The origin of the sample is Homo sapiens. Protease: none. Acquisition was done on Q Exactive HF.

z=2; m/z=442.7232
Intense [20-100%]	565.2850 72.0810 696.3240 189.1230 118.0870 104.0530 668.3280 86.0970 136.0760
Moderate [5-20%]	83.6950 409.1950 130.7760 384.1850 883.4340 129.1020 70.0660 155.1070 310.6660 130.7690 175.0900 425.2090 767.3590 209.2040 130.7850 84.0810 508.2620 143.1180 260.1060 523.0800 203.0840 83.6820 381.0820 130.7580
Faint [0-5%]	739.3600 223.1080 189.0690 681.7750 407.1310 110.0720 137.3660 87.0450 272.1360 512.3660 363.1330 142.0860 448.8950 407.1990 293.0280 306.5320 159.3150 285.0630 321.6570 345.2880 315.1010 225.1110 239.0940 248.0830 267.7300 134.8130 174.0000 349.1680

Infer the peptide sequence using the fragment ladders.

The precursor has m/z 442.7232 and charge 2+, which gives a neutral mass of 883.432 Da.

b ladder, read from the N-terminal end, beginning with a proton (1.007):
b2 272.1360: +271.1287 = a gap consistent with D + R
b3 409.1950: +137.0590 = H
b4 508.2620: +99.0670 = V
b5 565.2850: +57.0230 = G
b6 696.3240: +131.0390 = M
b7 767.3590: +71.0350 = A
How far from the last b ion to MH+ minus water? 99.07 = V

From these steps alone: [gap 271.1287]HVGMAV.

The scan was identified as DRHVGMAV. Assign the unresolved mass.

271.1287: DR, 271.128 by calculation
Peptide mass: 883.433 Da (calculated).

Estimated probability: 99%
Assigned peaks: 72.0810 = imm V, 104.0530 = imm M, 110.0720 = imm H, 118.0870 = y1, 175.0900 = internal-MA-CO, 189.0690 = internal-GM, 189.1230 = y2, 203.0840 = internal-MA, 260.1060 = internal-GMA, 272.1360 = b2, 384.1850 = b7^2, 409.1950 = b3, 508.2620 = b4, 565.2850 = b5, 668.3280 = a6, 696.3240 = b6, 767.3590 = b7